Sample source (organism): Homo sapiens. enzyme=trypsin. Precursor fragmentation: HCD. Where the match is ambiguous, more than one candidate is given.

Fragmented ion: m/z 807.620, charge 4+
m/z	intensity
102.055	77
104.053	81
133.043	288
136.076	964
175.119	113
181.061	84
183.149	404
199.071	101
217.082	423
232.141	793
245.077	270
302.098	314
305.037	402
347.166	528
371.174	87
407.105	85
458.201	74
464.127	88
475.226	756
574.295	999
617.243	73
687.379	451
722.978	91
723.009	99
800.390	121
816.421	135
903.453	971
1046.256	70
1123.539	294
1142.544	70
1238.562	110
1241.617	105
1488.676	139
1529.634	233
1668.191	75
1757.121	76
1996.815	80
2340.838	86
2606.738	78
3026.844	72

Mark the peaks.
175.119 is y1, 232.141 is y2, 347.166 is y3, 475.226 is y4, 574.295 is y5, 687.379 is y6, 816.421 is y7, 903.453 is y8, 1123.539 is y10, 1238.562 is y11, 1529.634 is y13, 245.077 is b2, 302.098 is b3, 800.390 is b8, 1142.544 is b12, 1241.617 is b13, 1488.676 is b15, 458.201 is y4-NH3, 217.082 is a2, 371.174 is internal C[Carbamidomethyl]PI, 407.105 is internal C[Carbamidomethyl]MD, 464.127 is internal C[Carbamidomethyl]MDG, 617.243 is internal PIC[Carbamidomethyl]MD, 102.055 is immonium E, 104.053 is immonium M, 133.043 is immonium C(cam), 136.076 is immonium Y

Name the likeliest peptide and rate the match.
DEGATGLRPSGTVSC[Carbamidomethyl]PIC[Carbamidomethyl]MDGYSEIVQN[Deamidated]GR (confidence 99%)

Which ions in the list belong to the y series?
y1, y2, y3, y4, y5, y6, y7, y8, y10, y11 and y13.

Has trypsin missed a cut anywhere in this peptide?
No missed sites.

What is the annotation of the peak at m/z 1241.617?
m/z 1241.617, ion b13, the first 13 residues (DEGATGLRPSGTV), charge 1+.

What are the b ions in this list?
b2, b3, b8, b12, b13 and b15.